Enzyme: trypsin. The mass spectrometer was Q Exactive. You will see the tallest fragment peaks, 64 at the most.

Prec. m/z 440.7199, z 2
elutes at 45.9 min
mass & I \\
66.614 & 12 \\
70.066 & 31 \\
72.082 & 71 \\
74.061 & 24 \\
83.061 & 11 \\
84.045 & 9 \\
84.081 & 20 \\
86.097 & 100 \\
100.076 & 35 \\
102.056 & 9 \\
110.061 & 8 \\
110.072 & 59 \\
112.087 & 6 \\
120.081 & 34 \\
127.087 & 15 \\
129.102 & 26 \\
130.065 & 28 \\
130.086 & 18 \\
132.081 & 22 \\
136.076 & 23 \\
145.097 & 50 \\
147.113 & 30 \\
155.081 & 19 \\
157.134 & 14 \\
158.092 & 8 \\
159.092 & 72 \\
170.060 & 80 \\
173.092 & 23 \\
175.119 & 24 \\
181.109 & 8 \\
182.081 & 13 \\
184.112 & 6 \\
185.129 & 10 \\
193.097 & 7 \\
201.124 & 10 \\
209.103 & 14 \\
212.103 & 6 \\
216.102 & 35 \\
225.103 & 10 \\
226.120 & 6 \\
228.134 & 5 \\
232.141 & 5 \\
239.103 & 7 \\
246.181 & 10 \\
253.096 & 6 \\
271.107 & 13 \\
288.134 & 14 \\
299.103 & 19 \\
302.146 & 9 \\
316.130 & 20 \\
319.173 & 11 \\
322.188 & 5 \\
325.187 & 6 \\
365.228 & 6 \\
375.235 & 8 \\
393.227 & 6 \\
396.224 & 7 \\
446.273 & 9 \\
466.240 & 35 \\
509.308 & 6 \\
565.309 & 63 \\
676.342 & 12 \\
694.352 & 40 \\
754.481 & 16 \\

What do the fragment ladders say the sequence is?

The precursor ion at m/z 440.7199 carries charge 2+, so its neutral mass is 879.425 Da.

y series, reading in from the C-terminus, initial value water plus a proton (19.018):
y1 175.119: +156.101 = R
y2 232.141: +57.022 = G
y3 319.173: +87.032 = S
y4 466.240: +147.067 = F
y5 565.309: +99.069 = V
y6 694.352: +129.043 = E
Going from the last y ion to the whole peptide (MH+): 186.08 = W

The peptide matched here is WEVFSGR; its mass is calculated as 879.424 Da.

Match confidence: very strong
Fragment matches: imm V (72.08) | imm E-H2O (84.05) | imm E (102.06) | imm R-NH3 (112.09) | imm F (120.08) | y1-NH3+ (158.09) | imm W (159.09) | y1+ (175.12) | y2+ (232.14) | a2+ (288.13) | y3-NH3+ (302.15) | b2+ (316.13) | y3+ (319.17) | y4+ (466.24) | y5+ (565.31) | y6-H2O+ (676.34) | y6+ (694.35)